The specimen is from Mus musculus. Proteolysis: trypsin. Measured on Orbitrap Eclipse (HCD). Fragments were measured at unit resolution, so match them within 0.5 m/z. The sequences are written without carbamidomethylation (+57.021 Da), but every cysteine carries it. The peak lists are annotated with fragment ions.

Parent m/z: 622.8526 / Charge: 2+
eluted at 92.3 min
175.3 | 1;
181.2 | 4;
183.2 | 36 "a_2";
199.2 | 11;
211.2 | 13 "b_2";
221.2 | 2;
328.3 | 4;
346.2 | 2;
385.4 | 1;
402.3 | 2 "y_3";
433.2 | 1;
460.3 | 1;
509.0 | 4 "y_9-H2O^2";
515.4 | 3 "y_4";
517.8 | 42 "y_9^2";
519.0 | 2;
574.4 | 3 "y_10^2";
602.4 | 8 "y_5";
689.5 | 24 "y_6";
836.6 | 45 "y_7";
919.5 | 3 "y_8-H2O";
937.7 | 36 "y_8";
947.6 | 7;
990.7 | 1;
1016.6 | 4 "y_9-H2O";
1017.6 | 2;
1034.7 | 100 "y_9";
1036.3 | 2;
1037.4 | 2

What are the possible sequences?
PLPTFSSLNLR
Match confidence: almost certain

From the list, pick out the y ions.
y3, y4, y5, y6, y7, y8, y9 and y10.

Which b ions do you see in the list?
b2.

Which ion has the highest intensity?
At m/z 1034.7 the ion is y_9, which denotes the last 9 residues (PTFSSLNLR), charge 1+.